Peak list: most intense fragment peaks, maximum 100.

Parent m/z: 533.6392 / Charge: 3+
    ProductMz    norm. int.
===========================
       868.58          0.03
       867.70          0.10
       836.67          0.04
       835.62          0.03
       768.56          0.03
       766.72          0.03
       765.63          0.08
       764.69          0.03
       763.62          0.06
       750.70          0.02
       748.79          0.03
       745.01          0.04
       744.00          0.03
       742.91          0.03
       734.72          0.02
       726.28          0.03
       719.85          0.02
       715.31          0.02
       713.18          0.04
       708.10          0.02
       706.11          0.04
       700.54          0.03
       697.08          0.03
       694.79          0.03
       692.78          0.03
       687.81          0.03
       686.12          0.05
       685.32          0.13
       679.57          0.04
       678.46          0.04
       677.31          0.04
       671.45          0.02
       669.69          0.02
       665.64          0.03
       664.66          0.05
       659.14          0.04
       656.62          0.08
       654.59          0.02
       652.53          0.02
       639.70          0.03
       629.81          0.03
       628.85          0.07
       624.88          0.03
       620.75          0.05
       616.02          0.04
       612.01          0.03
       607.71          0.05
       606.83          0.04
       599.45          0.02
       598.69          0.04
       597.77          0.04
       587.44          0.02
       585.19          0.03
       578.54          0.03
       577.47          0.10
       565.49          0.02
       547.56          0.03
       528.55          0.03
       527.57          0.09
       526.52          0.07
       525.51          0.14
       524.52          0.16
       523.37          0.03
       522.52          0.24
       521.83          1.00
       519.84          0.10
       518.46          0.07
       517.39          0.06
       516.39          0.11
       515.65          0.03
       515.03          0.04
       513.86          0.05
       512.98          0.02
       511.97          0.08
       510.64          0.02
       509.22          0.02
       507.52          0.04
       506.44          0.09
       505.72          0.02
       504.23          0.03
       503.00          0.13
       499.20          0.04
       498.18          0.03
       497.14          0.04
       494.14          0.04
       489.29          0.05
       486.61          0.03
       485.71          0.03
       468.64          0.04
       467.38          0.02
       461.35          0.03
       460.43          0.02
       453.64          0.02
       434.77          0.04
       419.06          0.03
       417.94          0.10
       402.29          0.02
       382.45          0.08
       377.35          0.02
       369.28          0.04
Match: LGVVPVVVASTAEMAR [probable, 90%]
Mods: none | Theoretical neutral mass: 1597.8862 Da | Precursor error: +6.0 ppm | Explained intensity: 14% | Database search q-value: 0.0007 | Neutral mass: 1597.896 Da
Peak assignments: 377.35 -> y3, 382.45 -> b8++, 417.94 -> b9++, 503.00 -> b11-H2O++, 506.44 -> y4, 507.52 -> y4 13C, 577.47 -> y5, 578.54 -> y5 13C, 664.66 -> b7, 678.46 -> y6, 765.63 -> y7, 766.72 -> y7 13C

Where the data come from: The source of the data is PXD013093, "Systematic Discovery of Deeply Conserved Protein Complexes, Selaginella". The sample derives from Selaginella moellendorffii. Experimental condition: run type: fraction series; material: green tissue; extract: native protein extract, size exclusion chromatography; fraction: SEC fraction 20. Proteins were digested with trypsin. Acquired on Orbitrap Fusion Lumos. Expect fragment mass errors of up to 0.5 m/z.